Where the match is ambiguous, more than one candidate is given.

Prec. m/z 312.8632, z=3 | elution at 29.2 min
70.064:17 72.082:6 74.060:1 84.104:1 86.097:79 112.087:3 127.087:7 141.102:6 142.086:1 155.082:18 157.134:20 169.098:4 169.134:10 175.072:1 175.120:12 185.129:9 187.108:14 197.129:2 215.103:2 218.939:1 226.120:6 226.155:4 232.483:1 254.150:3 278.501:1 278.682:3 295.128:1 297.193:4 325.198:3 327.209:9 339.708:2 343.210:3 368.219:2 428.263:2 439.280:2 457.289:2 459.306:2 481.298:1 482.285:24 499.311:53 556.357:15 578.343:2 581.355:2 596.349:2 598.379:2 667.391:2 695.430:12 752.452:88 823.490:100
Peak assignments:
175.120: y1
499.311: y4
598.379: y5
695.430: y6
232.483: y6+++
752.452: y7
823.490: y8
185.129: b2
481.298: y4-H2O
482.285: y4-NH3
581.355: y5-NH3
339.708: y6-NH3++
368.219: y7-NH3++
157.134: a2
127.087: internal-GP-CO
141.102: internal-PA-CO
155.082: internal-GP
169.098: internal-PA
169.134: internal-PV-CO
197.129: internal-PV
226.120: internal-AGP
254.150: internal-GPV
325.198: internal-PAR
70.064: P immonium
72.082: V immonium
86.097: L/I immonium
112.087: R-NH3 immonium
Match: LAGPVPARR (confidence 0.99)
Elemental formula: C41H73N15O10
Calculated monoisotopic mass: 935.5665 Da
Mass error: +1.4 ppm
Matched intensity: 87%
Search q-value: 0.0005
Protein: Dynein axonemal assembly factor 5 (DNAAF5, Q86Y56)
Residues: 125-133
Protein's organism: Homo sapiens
Precursor neutral mass: 935.568 Da
Order taken from the database: P6-R8

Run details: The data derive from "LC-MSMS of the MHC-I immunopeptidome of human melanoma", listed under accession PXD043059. Biological source: Homo sapiens. Sample conditions: extract: MHC class I immunoprecipitated peptides. The samples were not digested with a protease. The spectra were recorded on orbitrap.